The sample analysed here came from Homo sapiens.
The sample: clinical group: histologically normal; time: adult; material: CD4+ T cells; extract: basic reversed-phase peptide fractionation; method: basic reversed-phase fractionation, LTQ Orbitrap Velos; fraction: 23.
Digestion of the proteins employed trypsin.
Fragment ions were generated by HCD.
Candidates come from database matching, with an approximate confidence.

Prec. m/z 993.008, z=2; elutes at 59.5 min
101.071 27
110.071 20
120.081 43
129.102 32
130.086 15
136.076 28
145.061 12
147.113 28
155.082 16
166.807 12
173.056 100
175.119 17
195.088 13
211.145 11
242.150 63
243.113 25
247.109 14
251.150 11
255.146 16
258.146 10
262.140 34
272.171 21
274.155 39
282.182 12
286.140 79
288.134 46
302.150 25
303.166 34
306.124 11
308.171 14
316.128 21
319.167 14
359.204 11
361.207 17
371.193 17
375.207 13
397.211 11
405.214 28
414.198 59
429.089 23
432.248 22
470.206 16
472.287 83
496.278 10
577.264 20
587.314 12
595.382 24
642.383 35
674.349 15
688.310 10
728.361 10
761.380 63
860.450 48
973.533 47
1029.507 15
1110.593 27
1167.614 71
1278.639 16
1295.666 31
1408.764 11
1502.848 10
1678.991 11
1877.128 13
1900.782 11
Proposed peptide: (carb)-ELQYLQGHLVSSDLSPR
ID confidence: near certain, 99%
Modified residues: carbamylation on the N-terminus | Chemical formula: C86H137N25O29 | Bond coverage: 16 of 16 | Protein's organism: Homo sapiens | Neutral mass: 1984.001 Da | Order taken from the database: none
Explained peaks:
immonium Q 101.071
immonium H 110.071
immonium Y 136.076
a1 145.061
b1 173.056
y1 175.119
internal GH 195.088
internal LQ 242.150
internal HL 251.150
y2-NH3 255.146
a2 258.146
y2 272.171
b2 286.140
internal GHL 308.171
y3 359.204
internal LQY 405.214
b3 414.198
y4 472.287
b4 577.264
y5 587.314
y6 674.349
y7 761.380
y8 860.450
y9 973.533
y10 1110.593
y11 1167.614
y12-NH3 1278.639
y12 1295.666
y13 1408.764